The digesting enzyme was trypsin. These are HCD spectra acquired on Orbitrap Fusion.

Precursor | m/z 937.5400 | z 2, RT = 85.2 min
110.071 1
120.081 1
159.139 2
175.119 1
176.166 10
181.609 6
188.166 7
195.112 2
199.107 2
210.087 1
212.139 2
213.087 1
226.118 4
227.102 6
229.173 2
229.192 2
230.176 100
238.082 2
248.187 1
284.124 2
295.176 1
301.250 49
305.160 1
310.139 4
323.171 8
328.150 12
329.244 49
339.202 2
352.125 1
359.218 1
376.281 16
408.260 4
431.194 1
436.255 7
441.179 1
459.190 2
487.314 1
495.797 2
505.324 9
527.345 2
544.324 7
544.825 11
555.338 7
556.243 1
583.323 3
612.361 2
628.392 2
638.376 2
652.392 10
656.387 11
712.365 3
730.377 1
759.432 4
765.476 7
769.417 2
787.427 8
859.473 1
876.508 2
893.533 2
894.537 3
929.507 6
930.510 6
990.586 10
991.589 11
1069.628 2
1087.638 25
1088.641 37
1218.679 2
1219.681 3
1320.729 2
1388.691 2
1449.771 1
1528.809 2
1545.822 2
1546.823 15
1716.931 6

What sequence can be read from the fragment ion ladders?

In neutral form, the 2+ precursor at m/z 937.5400 has a mass of 1873.065 Da.

The y ladder begins at 19.018 (water plus a proton) and is read from the C-terminus:
y1 376.281: +357.263 = K(+229.16)
y2 505.324: +129.043 = E
y3 652.392: +147.068 = F
y4 765.476: +113.084 = L/I
y5 893.533: +128.057 = Q
y6 990.586: +97.053 = P
y7 1087.638: +97.052 = P
y8 1218.679: +131.041 = M
y(n) 1545.822: +327.143 = an unassigned stretch
The whole peptide (MH+) lies 328.25 above the last y ion, matching V with the terminal +229.16

The b-ion series, read from the N-terminus, with a start of 1.007 (one proton):
b1 329.244: +328.237 = V with the terminal +229.16
b3 555.338: +226.094 = maybe E + P; order not shown
b4 656.387: +101.049 = T
b5 787.427: +131.040 = M

Reading, N- to C-terminus: [+229.1629]-V<gap 226.094>TMPPQLFEK[+229.1629] (unresolved stretches are given as masses). Leu and Ile weigh the same, so both are written L.

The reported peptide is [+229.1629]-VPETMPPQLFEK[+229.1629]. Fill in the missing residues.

Gap 226.094 -> PE (226.095)
Its calculated mass is 1873.043 Da, and the precursor gives 1873.065.

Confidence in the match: confident, 99%
Peak labels: 120.081 -> F immonium; 195.112 -> internal-PP; 199.107 -> internal-PE-CO; 226.118 -> internal-PQ; 227.102 -> internal-PE; 301.250 -> a1; 310.139 -> internal-PET-H2O; 323.171 -> internal-PPQ; 328.150 -> internal-PET; 329.244 -> b1; 339.202 -> internal-PQL; 376.281 -> y1; 436.255 -> internal-PPQL; 459.190 -> internal-PETM; 487.314 -> y2-H2O; 495.797 -> y6++; 505.324 -> y2; 527.345 -> a3; 544.324 -> y7++; 555.338 -> b3; 556.243 -> internal-PETMP; 628.392 -> a4; 638.376 -> b4-H2O; 652.392 -> y3; 656.387 -> b4; 759.432 -> a5; 765.476 -> y4; 769.417 -> b5-H2O; 787.427 -> b5; 876.508 -> y5-NH3; 893.533 -> y5; 990.586 -> y6; 991.589 -> y6 M+1; 1069.628 -> y7-H2O; 1087.638 -> y7; 1218.679 -> y8; 1528.809 -> y11-NH3; 1545.822 -> y11